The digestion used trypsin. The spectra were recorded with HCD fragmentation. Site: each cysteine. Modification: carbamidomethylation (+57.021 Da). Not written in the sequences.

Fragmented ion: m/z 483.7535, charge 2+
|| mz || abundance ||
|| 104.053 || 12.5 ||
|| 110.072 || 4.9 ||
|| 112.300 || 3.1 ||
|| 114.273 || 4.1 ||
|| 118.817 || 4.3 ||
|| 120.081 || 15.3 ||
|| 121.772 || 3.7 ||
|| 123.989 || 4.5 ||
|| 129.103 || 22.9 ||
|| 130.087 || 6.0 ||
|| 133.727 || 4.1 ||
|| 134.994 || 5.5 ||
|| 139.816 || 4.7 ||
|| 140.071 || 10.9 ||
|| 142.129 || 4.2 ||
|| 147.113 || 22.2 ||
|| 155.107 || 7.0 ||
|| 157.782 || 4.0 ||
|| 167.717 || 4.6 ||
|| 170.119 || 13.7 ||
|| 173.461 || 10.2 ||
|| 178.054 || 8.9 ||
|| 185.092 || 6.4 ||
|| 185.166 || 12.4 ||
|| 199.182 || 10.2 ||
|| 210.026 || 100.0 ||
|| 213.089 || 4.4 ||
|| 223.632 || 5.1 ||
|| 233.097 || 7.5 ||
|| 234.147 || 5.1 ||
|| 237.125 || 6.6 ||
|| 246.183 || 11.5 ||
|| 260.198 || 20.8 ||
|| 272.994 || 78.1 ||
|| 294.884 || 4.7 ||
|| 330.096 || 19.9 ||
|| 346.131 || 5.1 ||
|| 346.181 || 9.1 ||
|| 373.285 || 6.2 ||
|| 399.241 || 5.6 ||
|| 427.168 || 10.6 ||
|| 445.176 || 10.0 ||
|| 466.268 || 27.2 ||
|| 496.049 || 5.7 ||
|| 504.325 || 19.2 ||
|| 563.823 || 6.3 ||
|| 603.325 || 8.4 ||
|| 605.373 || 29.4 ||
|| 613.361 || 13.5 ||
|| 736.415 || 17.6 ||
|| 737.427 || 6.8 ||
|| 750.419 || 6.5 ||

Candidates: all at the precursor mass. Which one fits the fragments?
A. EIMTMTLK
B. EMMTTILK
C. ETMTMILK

C
Matches (b and y ions) = 2 for A, 3 for B and 6 for C.

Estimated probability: 99%
Peak assignments: {"y(1)+": 147.113, "y(2)+": 260.198, "y(3)+": 373.285, "y(4)+": 504.325, "y(5)+": 605.373, "y(6)+": 736.415, "y(1)-H2O+": 129.103, "y(1)-NH3+": 130.087, "b(2)-H2O+": 213.089, "b(4)-H2O+": 445.176, "int. TMI": 346.181, "imm. M": 104.053}